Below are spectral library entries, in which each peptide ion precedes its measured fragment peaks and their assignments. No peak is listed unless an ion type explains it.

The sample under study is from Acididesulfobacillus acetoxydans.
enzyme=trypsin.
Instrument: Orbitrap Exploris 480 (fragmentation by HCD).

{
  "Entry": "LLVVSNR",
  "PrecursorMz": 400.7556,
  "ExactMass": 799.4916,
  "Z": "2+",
  "mz_array": [175.12,199.18,227.18,272.14,376.20,475.27,574.33,687.42],
  "intensity_array": [31.23,46.60,27.72,3.40,16.85,48.56,100.00,16.10],
  "ion": ["y1","a2","b2","y2-NH3","y3","y4","y5","y6"]
}
Match confidence: 0.99

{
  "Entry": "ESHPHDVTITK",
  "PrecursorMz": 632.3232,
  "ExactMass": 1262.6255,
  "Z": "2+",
  "mz_array": [110.07,129.10,130.09,147.11,225.10,230.15,235.12,248.16,336.13,350.15,354.14,361.25,401.68,443.20,449.22,452.20,455.76,462.30,515.28,524.29,550.26,561.36,567.80,623.32,663.35,676.39,685.28,703.28,784.35,802.36,813.45,885.40,892.49,903.41,910.50,998.47,1016.48,1099.52,1117.53],
  "intensity_array": [37.36,16.08,9.44,21.57,5.49,8.75,10.93,41.56,36.06,6.57,34.72,4.53,4.44,7.24,5.52,7.60,18.98,5.92,13.19,22.67,11.20,10.96,10.17,84.11,9.06,7.11,5.99,6.46,5.88,7.94,15.20,21.51,7.60,14.88,100.00,11.22,9.91,7.01,5.24],
  "ion": ["imm H","y1-H2O","y1-NH3","y1","internal SH","y2-H2O","internal HP","y2","b3-H2O","internal PHD","b3","y3","b7²⁺","b8-H2O²⁺","internal PHDV","b8²⁺","y8²⁺","y4","y9-H2O²⁺","y9²⁺","b10-H2O²⁺","y5","y10²⁺","precursor-H2O²⁺","internal PHDVTI","y6","b6-H2O","b6","b7-H2O","b7","y7","b8-H2O","y8-H2O","b8","y8","b9-H2O","b9","b10-H2O","b10"]
}
Match confidence: 0.99

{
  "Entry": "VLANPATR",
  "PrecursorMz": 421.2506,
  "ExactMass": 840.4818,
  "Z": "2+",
  "mz_array": [157.13,158.09,169.10,175.12,185.13,185.17,186.09,213.16,222.63,259.14,279.65,284.20,299.17,347.21,427.23,444.26,541.28,558.30,612.32,629.34,742.42],
  "intensity_array": [3.09,1.35,1.41,5.75,3.24,50.59,3.12,25.63,5.48,1.03,2.61,4.82,1.19,1.56,4.07,37.67,2.22,24.07,1.90,100.00,20.07],
  "ion": ["internal LA-CO","y1-NH3","internal PA","y1","internal LA","a2","internal AN","b2","y4²⁺","y2-NH3","y5²⁺","b3","internal LAN","y3","y4-NH3","y4","y5-NH3","y5","y6-NH3","y6","y7"]
}
Match confidence: 0.99